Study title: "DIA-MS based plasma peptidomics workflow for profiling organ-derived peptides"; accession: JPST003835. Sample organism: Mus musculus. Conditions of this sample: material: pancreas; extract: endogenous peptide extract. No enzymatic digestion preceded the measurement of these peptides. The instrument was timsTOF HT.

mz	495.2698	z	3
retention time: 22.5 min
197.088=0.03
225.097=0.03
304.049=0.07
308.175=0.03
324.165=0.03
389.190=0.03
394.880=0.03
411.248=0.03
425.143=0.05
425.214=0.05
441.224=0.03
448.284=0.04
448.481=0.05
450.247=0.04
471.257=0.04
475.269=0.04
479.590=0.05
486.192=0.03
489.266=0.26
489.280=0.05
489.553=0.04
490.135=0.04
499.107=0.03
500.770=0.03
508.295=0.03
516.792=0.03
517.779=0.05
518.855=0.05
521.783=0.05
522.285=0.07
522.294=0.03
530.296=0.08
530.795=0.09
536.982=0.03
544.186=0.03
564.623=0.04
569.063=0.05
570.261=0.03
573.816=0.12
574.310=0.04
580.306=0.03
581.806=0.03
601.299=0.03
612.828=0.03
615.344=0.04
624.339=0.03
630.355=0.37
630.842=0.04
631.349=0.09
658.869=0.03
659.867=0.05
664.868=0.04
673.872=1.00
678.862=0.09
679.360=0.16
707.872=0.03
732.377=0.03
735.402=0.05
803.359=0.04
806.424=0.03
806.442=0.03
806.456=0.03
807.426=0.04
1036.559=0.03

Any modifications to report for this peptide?
Negative.

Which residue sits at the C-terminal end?
R, that is, arginine.

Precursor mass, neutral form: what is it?
1482.788 Da [(m/z − 1.00728) × 3].

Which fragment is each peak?
| m/z | ion |
|---|---|
| 450.247 | y3 |
| 735.402 | y5 |
| 806.424 | y6 |
| 530.296 | y8++ |
| 573.816 | y9++ |
| 630.355 | y10++ |
| 673.872 | y11++ |
| 225.097 | b2 |
| 425.214 | b4 |
| 517.779 | b9++ |
| 581.806 | b10++ |
| 521.783 | y8-NH3++ |
| 664.868 | y11-H2O++ |
| 732.377 | b7-NH3 |
| 489.266 | parent-H2O+++ |
| 522.285 | y8-NH3++ isotope |
| 530.795 | y8++ isotope |

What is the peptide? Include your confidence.
#1 HSISPRAVWQFR | 99%

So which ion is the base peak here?
That peak, m/z 673.872, is y11++: the last 11 residues (SISPRAVWQFR), charge 2+.